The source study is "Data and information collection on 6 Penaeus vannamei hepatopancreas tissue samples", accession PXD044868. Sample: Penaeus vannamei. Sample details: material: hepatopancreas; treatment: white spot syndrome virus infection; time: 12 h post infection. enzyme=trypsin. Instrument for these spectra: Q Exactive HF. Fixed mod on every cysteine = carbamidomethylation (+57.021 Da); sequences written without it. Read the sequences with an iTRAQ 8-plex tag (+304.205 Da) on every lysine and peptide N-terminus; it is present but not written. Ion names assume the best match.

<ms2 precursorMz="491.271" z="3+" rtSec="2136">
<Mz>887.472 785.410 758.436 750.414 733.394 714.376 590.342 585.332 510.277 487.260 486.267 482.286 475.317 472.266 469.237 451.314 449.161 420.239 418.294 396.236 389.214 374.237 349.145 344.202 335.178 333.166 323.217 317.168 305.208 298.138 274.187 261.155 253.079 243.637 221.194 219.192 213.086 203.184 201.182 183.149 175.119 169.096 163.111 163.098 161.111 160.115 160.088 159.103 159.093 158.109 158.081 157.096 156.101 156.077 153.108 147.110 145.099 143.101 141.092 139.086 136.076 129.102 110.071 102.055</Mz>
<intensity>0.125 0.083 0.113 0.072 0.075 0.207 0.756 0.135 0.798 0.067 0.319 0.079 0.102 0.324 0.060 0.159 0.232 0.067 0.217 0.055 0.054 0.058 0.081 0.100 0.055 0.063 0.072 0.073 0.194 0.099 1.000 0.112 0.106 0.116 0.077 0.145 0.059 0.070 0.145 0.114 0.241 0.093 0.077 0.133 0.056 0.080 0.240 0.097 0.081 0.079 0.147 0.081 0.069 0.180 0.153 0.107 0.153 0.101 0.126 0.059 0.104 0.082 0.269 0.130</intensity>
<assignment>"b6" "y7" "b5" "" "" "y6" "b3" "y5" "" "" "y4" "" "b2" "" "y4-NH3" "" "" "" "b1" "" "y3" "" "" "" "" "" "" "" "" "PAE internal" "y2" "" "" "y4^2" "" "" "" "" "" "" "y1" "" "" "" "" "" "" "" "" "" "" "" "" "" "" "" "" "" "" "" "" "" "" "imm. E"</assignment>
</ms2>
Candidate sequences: {"LGDPAEVPDVR": "99%"}
Mods: only the fixed ones | Elemental formula: C57[13C]7H106N17[15N]O21 | Theoretical neutral mass: 1470.7985 Da | Share of listed intensity explained: 38% | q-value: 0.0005 | Protein: Alkylglycerol monooxygenase (C7M84_020201, A0A423UBG1)